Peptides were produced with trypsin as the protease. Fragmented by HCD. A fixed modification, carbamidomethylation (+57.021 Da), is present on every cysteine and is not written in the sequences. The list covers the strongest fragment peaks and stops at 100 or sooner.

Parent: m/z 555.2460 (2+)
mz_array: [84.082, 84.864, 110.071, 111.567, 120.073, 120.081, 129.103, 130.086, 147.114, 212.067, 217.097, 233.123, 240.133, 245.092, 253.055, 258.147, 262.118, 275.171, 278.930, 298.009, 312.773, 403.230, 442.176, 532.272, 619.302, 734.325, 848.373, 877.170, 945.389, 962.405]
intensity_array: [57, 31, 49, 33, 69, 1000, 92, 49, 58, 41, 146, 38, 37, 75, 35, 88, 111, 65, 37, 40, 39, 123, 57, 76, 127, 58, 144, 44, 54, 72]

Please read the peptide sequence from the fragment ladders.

A neutral mass of 1108.477 Da follows from the precursor at m/z 555.2460 with charge 2+.

y fragments, read from the C-terminus, starting with one water and one proton (19.018):
y1 147.114: +128.096 = K
y2 275.171: +128.057 = Q
y? 403.230: +128.059 = a mass that would fit Q, or A + G
y? 532.272: +129.042 = E
y? 619.302: +87.030 = S
y? 734.325: +115.023 = D
y? 848.373: +114.048 = N
y? 962.405: +114.032 = N
From: last y ion; to: whole peptide (MH+); difference: 147.08 = F

Sequence with mass gaps: FNNDSE(128.059 Da)QK.

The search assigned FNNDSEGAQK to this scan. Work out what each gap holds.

The gap of 128.059 is GA, calculated 128.059.
The peptide's calculated mass is 1108.479 Da.

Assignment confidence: 99%
Fragment ions: y1 147.114, y2 275.171, y4 403.230, y5 532.272, y6 619.302, y7 734.325, y8 848.373, y9 962.405, b2 262.118, y1-H2O 129.103, y1-NH3 130.086, y2-NH3 258.147, y9-NH3 945.389, b2-NH3 245.092, imm. K-NH3 84.082, imm. F 120.081